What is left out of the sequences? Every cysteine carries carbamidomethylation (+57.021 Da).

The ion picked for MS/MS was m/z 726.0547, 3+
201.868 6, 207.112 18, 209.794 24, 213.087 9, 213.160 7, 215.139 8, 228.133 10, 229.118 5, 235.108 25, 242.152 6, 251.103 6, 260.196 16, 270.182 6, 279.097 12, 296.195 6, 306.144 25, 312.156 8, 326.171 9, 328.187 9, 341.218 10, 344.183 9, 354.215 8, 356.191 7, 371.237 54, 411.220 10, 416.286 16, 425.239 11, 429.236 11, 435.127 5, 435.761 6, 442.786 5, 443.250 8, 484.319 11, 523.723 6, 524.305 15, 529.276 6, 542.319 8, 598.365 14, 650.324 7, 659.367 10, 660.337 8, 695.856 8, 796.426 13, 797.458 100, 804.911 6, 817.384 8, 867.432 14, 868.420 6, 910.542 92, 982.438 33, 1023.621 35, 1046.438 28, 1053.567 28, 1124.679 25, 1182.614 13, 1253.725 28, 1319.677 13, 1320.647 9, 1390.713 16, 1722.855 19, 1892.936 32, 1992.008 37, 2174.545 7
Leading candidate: AIVGLNAFAHESGIHQDGVLK
Posterior probability: 0.99
Alternative assignments: nothing close
Modified residues: none | Formula: C97H154N28O29 | Mass error: -0.6 ppm | Intensity explained: 25% | Bond coverage: 13 of 20 | Protein match: 2-isopropylmalate synthase (leuA, B1XLQ9) | Stretches of unproven order: A1-I2, A7-F8, S12-I14, Q16-D17, G18-V19, L20-K21
Peak identities: 260.20 = y2, 270.18 = int. IVG, 341.22 = b4, 356.19 = int. GLNA, 416.29 = y4, 659.37 = y6, 660.34 = y12^2+, 695.86 = y13^2+, 796.43 = y7, 804.91 = y15^2+, 1053.57 = y10, 1182.61 = y11, 1319.68 = y12, 1390.71 = y13, 1722.86 = y16, 1892.94 = y18, 1992.01 = y19

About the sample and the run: Organisms in this study: Synechococcus sp. and Picosynechococcus sp. PCC 7002. Conditions of this sample: strain: PCC 7002; material: cells; medium: A+ medium, 37 °C, continuous light; treatment: biotin-phenol 2.5 mM 30 min then H2O2 10 mM 1 min (APEX2 labelling); extract: streptavidin enrichment of biotinylated proteins, on-bead trypsin digest. Proteins were digested with trypsin. Data acquired on Q Exactive HF-X. Peaks come from MaxQuant's processed lists, in which most multiply charged fragments are given as 1+.